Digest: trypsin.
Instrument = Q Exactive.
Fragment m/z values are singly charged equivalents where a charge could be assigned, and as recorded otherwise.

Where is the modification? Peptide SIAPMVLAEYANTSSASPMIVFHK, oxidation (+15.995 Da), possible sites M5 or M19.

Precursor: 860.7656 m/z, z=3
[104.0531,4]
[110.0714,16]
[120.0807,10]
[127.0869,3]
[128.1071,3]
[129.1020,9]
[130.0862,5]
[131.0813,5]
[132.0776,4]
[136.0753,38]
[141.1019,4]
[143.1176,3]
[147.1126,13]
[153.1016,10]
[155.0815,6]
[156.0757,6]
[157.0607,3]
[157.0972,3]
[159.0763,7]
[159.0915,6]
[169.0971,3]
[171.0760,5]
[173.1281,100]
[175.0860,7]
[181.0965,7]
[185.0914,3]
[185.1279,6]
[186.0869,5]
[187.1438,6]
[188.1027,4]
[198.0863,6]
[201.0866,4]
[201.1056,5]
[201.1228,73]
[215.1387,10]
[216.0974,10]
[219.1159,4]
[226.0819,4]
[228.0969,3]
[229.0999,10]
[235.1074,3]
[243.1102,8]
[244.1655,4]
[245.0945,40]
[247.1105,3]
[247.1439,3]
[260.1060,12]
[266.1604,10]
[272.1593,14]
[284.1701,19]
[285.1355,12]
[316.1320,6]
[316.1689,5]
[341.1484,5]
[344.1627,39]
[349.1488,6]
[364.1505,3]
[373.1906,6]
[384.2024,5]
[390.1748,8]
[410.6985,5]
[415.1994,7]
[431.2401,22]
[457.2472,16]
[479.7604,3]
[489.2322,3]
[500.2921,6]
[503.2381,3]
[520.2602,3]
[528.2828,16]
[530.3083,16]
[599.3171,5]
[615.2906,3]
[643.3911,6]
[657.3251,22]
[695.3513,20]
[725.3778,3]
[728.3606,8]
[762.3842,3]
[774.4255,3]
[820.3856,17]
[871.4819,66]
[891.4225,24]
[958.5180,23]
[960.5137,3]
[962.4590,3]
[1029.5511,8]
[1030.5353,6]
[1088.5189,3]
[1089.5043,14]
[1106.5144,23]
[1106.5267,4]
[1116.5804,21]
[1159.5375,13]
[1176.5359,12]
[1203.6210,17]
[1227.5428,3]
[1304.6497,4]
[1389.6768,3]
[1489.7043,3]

Looking at y(7) at 871.4819, y(16)(2+) at 891.4225 and y(8) at 958.5180, the match is with M5, not with M19. M5 bears the modification, and the peptide is SIAPM(ox)VLAEYANTSSASPMIVFHK.

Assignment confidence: near certain, 99%
Peak assignments: 147.1126 y(1), 284.1701 y(2), 431.2401 y(3), 530.3083 y(4), 643.3911 y(5), 774.4255 y(6), 871.4819 y(7), 958.5180 y(8), 479.7604 y(8)(2+), 1029.5511 y(9), 1116.5804 y(10), 1203.6210 y(11), 1304.6497 y(12), 891.4225 y(16)(2+), 1106.5267 y(20)(2+), 201.1228 b(2), 272.1593 b(3), 129.1020 y(1)-18, 130.0862 y(1)-17, 266.1604 y(2)-18, 173.1281 a(2), 244.1655 a(3), 131.0813 int(SA-28), 141.1019 int(AP-28), 157.0972 int(SP-28), 159.0763 int(SA), 169.0971 int(AP), 185.0914 int(SP), 185.1279 int(IA), 186.0869 int(AN), 188.1027 int(NT-28), 198.0863 int(NT-18), 201.0866 int(AE), 201.1056 int(PM-28), 216.0974 int(NT), 219.1159 int(M(ox)V-28), 229.0999 int(PM), 235.1074 int(YA), 245.0945 int(PM(ox)), 247.1105 int(M(ox)V), 247.1439 int(VF), 285.1355 int(FH), 316.1320 int(APM(ox)), 344.1627 int(PM(ox)V), 349.1488 int(YAN), 364.1505 int(AEY), 384.2024 int(VFH), 415.1994 int(APM(ox)V), 457.2472 int(PM(ox)VL), 528.2828 int(PM(ox)VLA), 657.3251 int(PM(ox)VLAE), 725.3778 int(PMIVFH), 104.0531 imm M, 110.0714 imm H, 120.0807 imm F, 136.0753 imm Y